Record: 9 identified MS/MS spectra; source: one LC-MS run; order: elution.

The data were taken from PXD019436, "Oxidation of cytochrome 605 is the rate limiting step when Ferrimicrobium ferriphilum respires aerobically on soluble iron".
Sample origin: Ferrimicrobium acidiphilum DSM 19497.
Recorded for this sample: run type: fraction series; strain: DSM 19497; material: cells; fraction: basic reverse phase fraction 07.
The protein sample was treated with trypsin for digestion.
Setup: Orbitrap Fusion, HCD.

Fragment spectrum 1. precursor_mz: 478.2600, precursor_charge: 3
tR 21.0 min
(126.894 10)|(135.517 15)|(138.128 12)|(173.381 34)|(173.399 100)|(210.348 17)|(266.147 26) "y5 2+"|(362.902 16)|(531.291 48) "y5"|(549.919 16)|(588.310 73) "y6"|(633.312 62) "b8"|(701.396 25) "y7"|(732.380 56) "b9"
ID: GGHPAAAAVIGPTTGR (strong)

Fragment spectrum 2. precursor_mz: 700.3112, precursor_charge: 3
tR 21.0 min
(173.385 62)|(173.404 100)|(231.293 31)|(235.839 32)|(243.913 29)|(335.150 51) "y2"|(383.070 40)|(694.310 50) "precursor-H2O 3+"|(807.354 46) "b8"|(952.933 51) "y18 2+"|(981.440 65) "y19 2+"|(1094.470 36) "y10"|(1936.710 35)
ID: HGPTYGGHPTC(+57.02)AAAGLTN(+0.98)C(+57.02)R (strong)

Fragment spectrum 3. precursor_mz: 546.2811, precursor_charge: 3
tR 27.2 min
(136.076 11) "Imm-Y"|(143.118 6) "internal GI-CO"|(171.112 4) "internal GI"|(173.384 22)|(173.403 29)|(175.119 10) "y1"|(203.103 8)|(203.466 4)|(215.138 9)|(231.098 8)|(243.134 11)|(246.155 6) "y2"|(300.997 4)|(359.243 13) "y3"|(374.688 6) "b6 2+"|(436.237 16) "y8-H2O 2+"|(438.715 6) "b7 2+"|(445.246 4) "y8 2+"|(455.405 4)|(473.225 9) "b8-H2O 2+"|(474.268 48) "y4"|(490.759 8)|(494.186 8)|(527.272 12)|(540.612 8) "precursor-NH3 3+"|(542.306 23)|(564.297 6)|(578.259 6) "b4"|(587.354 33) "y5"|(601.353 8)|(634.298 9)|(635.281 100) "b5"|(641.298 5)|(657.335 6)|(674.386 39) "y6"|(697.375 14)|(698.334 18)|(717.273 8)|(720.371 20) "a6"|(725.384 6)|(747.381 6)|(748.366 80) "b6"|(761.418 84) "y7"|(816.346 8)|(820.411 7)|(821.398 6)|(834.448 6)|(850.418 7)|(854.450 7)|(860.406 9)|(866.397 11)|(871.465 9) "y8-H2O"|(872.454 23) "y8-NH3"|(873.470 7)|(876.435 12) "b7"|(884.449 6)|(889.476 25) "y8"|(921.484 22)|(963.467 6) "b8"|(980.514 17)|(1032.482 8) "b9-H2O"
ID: RYQ(+0.98)EGIQSSIDLAR (strong)

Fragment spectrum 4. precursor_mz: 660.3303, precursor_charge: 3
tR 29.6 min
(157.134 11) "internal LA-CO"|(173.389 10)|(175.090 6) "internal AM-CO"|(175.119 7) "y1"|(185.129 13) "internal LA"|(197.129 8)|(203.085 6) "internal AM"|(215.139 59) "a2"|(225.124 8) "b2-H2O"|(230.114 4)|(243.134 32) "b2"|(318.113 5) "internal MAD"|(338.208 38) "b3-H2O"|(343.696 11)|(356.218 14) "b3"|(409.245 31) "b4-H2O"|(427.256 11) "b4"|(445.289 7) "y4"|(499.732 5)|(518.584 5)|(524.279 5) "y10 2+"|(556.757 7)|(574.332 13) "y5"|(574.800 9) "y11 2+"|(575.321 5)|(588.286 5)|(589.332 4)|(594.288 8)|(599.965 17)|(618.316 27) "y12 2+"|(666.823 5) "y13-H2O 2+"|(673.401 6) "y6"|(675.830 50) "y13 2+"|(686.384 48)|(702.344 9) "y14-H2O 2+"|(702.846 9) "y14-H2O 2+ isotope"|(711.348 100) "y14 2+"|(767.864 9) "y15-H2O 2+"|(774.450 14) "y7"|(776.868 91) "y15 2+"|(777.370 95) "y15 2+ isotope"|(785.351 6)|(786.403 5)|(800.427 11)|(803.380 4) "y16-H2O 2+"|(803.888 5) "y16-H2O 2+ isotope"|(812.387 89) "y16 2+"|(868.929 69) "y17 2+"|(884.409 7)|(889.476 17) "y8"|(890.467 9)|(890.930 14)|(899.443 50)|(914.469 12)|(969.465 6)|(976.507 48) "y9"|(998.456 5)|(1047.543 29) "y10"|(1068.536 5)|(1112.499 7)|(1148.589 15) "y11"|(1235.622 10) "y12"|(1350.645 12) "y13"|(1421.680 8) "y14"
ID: EILAMADSTASN(+0.98)TVEAAKR (very strong)

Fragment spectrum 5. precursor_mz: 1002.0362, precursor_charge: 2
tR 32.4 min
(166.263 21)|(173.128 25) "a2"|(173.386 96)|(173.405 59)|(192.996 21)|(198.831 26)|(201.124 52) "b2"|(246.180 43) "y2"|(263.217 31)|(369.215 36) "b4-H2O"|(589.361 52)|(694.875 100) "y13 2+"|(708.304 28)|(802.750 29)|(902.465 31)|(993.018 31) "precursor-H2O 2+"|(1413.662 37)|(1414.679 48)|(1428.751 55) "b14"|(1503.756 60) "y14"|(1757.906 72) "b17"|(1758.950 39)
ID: TVSVIN(+0.98)GATDRVVDTIDVK (strong)

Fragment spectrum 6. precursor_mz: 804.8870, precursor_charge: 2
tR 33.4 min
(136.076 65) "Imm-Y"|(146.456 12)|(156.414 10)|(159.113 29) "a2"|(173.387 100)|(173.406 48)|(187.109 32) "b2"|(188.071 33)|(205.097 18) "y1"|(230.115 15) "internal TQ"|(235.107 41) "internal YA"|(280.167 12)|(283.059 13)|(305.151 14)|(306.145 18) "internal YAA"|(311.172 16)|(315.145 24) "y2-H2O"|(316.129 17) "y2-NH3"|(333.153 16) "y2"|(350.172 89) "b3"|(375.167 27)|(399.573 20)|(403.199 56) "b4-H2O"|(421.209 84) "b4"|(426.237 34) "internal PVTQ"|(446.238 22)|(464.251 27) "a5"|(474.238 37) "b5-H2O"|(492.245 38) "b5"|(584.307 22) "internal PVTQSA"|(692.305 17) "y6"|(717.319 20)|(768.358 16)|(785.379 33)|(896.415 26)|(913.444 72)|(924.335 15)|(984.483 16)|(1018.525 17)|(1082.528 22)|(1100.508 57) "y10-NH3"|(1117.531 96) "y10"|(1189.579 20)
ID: SVYAAPVTQSASNQW (very strong)

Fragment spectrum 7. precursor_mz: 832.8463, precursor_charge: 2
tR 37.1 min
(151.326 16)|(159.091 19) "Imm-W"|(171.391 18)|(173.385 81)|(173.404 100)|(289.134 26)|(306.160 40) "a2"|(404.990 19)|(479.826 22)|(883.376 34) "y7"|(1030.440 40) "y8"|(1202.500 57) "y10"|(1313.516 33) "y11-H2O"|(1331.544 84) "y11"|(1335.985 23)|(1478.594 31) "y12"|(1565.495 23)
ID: WFEGN(+0.98)FSDYEVDR (strong)

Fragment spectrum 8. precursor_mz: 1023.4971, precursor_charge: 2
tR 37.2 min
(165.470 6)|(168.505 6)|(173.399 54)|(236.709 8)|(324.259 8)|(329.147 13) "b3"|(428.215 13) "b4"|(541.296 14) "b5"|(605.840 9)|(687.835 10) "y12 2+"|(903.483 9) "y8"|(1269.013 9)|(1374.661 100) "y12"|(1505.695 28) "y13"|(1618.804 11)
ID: AEQVLMPQMDQDALSEIK (strong)

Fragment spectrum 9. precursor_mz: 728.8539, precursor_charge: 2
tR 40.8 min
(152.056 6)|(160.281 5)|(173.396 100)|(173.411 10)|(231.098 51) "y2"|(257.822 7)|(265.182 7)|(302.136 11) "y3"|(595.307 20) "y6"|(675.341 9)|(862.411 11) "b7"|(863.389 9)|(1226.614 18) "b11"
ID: YFPEPDLPPVAPD (strong)